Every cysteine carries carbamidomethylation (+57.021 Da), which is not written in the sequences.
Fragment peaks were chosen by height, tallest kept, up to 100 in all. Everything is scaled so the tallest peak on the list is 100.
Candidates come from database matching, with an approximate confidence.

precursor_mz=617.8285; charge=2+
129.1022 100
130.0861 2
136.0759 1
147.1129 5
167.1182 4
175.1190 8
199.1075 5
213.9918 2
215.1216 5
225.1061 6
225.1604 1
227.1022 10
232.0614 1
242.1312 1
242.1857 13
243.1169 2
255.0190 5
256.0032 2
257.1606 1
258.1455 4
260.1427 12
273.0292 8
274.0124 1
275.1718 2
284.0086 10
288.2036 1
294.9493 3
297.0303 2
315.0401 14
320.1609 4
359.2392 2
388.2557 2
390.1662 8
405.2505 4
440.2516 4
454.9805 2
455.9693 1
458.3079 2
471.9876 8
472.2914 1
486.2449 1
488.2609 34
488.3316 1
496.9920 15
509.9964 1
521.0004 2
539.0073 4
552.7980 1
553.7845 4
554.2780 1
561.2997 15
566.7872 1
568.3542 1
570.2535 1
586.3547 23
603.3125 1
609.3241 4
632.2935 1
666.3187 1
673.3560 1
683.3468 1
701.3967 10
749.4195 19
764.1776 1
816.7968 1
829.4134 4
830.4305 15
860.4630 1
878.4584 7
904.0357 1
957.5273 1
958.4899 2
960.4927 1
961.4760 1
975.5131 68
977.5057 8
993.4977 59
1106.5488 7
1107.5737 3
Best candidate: KMPEYPTLQK [confident]
Formula: C56H91N13O16S | Monoisotopic mass: 1233.6427 Da | Precursor mass error: -0.2 ppm | Explained intensity: 52% | Bond coverage: 8 of 9 | Source protein: Cyclin-dependent kinase 19 (CDK19, Q9BWU1) | Residues: 272-281
Ions assigned: y1 (147.1129), y2 (275.1718), y3 (388.2557), y5 (586.3547), y6 (749.4195), y7 (878.4584), y8 (975.5131), y8^2+ (488.2609), y9 (1106.5488), y9^2+ (553.7845), b2 (260.1427), b4 (486.2449), b8 (960.4927), y1-18 (129.1022), y1-17 (130.0861), y2-18 (257.1606), y2-17 (258.1455), y8-17 (958.4899), b2-18 (242.1312), b2-17 (243.1169), int PEY (390.1662), int PTLQ (440.2516), immonium Y (136.0759)

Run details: The origin of the sample is Homo sapiens. Protease for the digest: trypsin. Fragmentation was carried out by HCD.